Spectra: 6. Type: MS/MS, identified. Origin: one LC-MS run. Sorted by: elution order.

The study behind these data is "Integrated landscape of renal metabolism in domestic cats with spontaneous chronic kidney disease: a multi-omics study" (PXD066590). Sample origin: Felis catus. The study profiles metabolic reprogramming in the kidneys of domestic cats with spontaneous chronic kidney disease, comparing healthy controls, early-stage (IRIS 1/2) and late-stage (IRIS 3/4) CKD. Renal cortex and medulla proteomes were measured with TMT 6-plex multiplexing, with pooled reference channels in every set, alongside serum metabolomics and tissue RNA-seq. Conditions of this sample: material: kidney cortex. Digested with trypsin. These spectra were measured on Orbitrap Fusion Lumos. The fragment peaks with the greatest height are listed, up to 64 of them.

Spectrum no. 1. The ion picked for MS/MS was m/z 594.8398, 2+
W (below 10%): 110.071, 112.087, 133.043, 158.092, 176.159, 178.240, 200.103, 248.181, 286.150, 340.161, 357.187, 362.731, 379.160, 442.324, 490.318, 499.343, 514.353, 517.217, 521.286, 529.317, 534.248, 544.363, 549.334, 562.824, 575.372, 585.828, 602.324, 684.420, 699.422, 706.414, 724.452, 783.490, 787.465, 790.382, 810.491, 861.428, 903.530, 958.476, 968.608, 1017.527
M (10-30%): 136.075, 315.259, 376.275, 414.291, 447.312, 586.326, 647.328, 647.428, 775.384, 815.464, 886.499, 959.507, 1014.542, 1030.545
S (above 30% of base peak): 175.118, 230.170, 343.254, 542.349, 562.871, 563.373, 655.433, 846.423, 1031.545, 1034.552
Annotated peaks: 175.118 [y1 +R]; 534.248 [y4 +C[+57.0215]AQ]; 647.328 [y5 +L]; 775.384 [y6 +Q]; 846.423 [y7 +A]; 343.254 [b1 +[+229.1629]-I]; 414.291 [b2 +A]; 542.349 [b3 +Q]; 655.433 [b4 +L]; 815.464 [b5 +C[+57.0215]]; 886.499 [b6 +A]; 158.092 [y1-NH3]; 286.150 [y2-NH3]; 357.187 [y3-NH3]; 517.217 [y4-NH3]; 315.259 [a1]; 514.353 [a3]; 787.465 [a5]; 585.828 [prec-H2O^2+]; 586.326 [prec-NH3^2+]; 112.087 [imm R-NH3]; 133.043 [imm C(cam)]; 230.170 [intact tag]
Top hit: [+229.1629]-IAQLC[+57.0215]AQR (confidence 99%)

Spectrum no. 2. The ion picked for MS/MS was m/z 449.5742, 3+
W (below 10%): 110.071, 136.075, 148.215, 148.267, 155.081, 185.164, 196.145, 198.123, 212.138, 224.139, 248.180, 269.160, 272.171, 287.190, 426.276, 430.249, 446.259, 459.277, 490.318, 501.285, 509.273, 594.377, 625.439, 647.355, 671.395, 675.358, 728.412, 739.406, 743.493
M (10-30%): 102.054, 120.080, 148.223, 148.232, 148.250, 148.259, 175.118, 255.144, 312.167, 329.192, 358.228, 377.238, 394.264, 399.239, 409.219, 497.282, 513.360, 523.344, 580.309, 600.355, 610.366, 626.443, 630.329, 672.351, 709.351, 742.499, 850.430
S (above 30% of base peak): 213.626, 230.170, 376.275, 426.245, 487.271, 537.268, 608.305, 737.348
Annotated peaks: 175.118 [y1 +R]; 272.171 [y2 +P]; 329.192 [y3 +G]; 426.245 [y4 +P]; 213.626 [y4^2+]; 497.282 [y5 +A]; 610.366 [y6 +L]; 739.406 [y7 +E]; 377.238 [b1 +[+229.1629]-F]; 537.268 [b2 +C[+57.0215]]; 608.305 [b3 +A]; 737.348 [b4 +E]; 850.430 [b5 +L]; 255.144 [y2-NH3]; 312.167 [y3-NH3]; 409.219 [y4-NH3]; 509.273 [a2]; 580.309 [a3]; 709.351 [a4]; 155.081 [int. PG]; 102.054 [imm E]; 120.080 [imm F]; 230.170 [intact tag]
Top hit: [+229.1629]-FC[+57.0215]AELAPGPR (confidence 99%)

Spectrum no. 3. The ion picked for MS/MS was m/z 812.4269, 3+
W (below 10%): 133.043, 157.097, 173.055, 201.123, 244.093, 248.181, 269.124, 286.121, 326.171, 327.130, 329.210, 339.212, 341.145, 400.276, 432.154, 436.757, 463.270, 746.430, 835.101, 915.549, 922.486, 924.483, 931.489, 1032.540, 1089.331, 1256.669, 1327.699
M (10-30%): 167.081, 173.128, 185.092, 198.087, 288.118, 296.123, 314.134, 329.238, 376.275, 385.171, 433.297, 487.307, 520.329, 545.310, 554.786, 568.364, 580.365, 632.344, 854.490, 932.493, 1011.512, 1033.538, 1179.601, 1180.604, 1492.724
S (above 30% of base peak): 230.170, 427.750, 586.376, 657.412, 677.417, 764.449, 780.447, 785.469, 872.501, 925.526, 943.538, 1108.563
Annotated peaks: 376.275 [y1 +K[+229.1629]]; 433.297 [y2 +G]; 580.365 [y3 +F]; 677.417 [y4 +P]; 339.212 [y4^2+]; 764.449 [y5 +S]; 924.483 [y6 +C[+57.0215]]; 1011.512 [y7 +S]; 1108.563 [y8 +P]; 554.786 [y8^2+]; 1179.601 [y9 +A]; 1492.724 [y12 +PSE]; 329.238 [b1 +[+229.1629]-V]; 400.276 [b2 +A]; 487.307 [b3 +S]; 586.376 [b4 +V]; 657.412 [b5 +A]; 785.469 [b6 +Q]; 872.501 [b7 +S]; 943.538 [b8 +A]; 1256.669 [b11 +PSE]; 1327.699 [b12 +A]; 568.364 [b4-H2O]; 854.490 [b7-H2O]; 925.526 [b8-H2O]; 915.549 [a8]; 157.097 [int. PS-CO]; 167.081 [int. PS-H2O]; 185.092 [int. PS]; 288.118 [int. SEA]; 296.123 [int. PSE-H2O]; 314.134 [int. PSE]; 385.171 [int. APSE]; 432.154 [int. PSC[+57.0215]S]; 133.043 [imm C(cam)]; 230.170 [intact tag]; 1180.604 [y9 iso1]
Top hit: [+229.1629]-VASVAQSAPSEAPSC[+57.0215]SPFGK[+229.1629] (confidence 99%)

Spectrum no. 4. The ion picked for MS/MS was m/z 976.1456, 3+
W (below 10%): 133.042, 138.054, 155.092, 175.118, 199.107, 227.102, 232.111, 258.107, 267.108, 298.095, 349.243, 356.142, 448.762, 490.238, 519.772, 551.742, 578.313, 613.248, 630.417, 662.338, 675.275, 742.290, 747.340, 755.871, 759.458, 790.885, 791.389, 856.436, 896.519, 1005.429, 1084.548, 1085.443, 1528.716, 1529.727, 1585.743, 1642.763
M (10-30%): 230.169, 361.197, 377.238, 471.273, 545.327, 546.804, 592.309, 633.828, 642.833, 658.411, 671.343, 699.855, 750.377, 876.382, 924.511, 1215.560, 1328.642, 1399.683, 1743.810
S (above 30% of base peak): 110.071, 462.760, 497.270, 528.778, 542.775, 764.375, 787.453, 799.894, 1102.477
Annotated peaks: 175.118 [y1 +R]; 361.197 [y2 +W]; 490.238 [y3 +E]; 747.340 [y5 +QE]; 876.382 [y6 +E]; 1005.429 [y7 +E]; 1102.477 [y8 +P]; 551.742 [y8^2+]; 1215.560 [y9 +L]; 1328.642 [y10 +L]; 1399.683 [y11 +A]; 1528.716 [y12 +E]; 1585.743 [y13 +G]; 1642.763 [y14 +G]; 1743.810 [y15 +T]; 377.238 [b1 +[+229.1629]-F]; 545.327 [b3 +PA]; 658.411 [b4 +L]; 787.453 [b5 +E]; 924.511 [b6 +H]; 462.760 [b6^2+]; 1084.548 [b7 +C[+57.0215]]; 542.775 [b7^2+]; 592.309 [b8^2+ +V]; 642.833 [b9^2+ +T]; 671.343 [b10^2+ +G]; 699.855 [b11^2+ +G]; 764.375 [b12^2+ +E]; 799.894 [b13^2+ +A]; 856.436 [b14^2+ +L]; 1085.443 [y8-NH3]; 633.828 [b9-H2O^2+]; 662.338 [b10-H2O^2+]; 790.885 [b13-H2O^2+]; 349.243 [a1]; 630.417 [a4]; 759.458 [a5]; 896.519 [a6]; 199.107 [int. PE-CO]; 227.102 [int. PE]; 258.107 [int. EQ]; 267.108 [int. EH]; 298.095 [int. HC[+57.0215]]; 356.142 [int. PEE]; 613.248 [int. PEEQE]; 742.290 [int. PEEQEE]; 110.071 [imm H]; 133.042 [imm C(cam)]; 230.169 [intact tag]; 791.389 [b13-H2O^2+ iso1]; 1529.727 [y12 iso1]
Top hit: [+229.1629]-FPALEHC[+57.0215]VTGGEALLPEEQEEWR (confidence 99%)

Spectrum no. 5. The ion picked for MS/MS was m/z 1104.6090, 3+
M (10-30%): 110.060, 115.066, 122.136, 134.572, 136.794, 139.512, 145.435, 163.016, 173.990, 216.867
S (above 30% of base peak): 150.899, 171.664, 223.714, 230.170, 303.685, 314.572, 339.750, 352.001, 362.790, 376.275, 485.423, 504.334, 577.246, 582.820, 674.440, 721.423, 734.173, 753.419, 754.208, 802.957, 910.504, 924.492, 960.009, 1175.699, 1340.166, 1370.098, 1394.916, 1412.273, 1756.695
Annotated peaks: 376.275 [y1 +K[+229.1629]]; 504.334 [y2 +Q]; 674.440 [y4 +AV]; 1175.699 [y8]; 582.820 [b6^2+]; 753.419 [b9^2+ +LVE]; 802.957 [b10^2+ +V]; 924.492 [b12^2+ +NE]; 960.009 [b13^2+ +A]; 230.170 [intact tag]
Top hit: [+229.1629]-SLK[+229.1629]DM[+15.9949]DLVEVNEAFAPQYLAVQK[+229.1629] (confidence 90%)

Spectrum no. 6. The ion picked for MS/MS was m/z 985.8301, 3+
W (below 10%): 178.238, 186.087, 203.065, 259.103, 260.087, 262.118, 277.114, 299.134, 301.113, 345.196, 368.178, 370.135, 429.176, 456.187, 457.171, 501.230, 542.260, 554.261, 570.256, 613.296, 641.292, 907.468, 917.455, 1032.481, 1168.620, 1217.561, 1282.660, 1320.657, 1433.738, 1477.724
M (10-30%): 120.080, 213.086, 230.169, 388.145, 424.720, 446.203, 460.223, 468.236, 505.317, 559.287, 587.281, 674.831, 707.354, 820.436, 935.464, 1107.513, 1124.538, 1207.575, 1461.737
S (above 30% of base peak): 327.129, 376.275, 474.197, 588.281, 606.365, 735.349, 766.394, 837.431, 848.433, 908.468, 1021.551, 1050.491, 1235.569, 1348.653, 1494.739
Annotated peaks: 376.275 [y1 +K[+229.1629]]; 505.317 [y2 +E]; 606.365 [y3 +T]; 766.394 [y4 +C[+57.0215]]; 837.431 [y5 +A]; 908.468 [y6 +A]; 1021.551 [y7 +I]; 1168.620 [y8 +F]; 1282.660 [y9 +N]; 1494.739 [y11 +PD]; 345.196 [b1 +[+229.1629]-D]; 460.223 [b2 +D]; 588.281 [b3 +Q]; 735.349 [b4 +F]; 848.433 [b5 +L]; 935.464 [b6 +S]; 1050.491 [b7 +D]; 1107.513 [b8 +G]; 1235.569 [b9 +Q]; 1348.653 [b10 +L]; 1461.737 [b11 +L]; 1477.724 [y11-NH3]; 917.455 [b6-H2O]; 1032.481 [b7-H2O]; 1217.561 [b9-H2O]; 707.354 [a4]; 820.436 [a5]; 907.468 [a6]; 1207.575 [a9]; 1320.657 [a10]; 1433.738 [a11]; 186.087 [int. GQ]; 203.065 [int. SD]; 213.086 [int. PD]; 260.087 [int. SDG]; 262.118 [int. NF]; 301.113 [int. DGQ]; 327.129 [int. PDN]; 388.145 [int. SDGQ]; 474.197 [int. PDNF]; 587.281 [int. PDNFI]; 120.080 [imm F]; 230.169 [intact tag]
Top hit: [+229.1629]-DDQFLSDGQLLPDNFIAAC[+57.0215]TEK[+229.1629] (confidence 99%)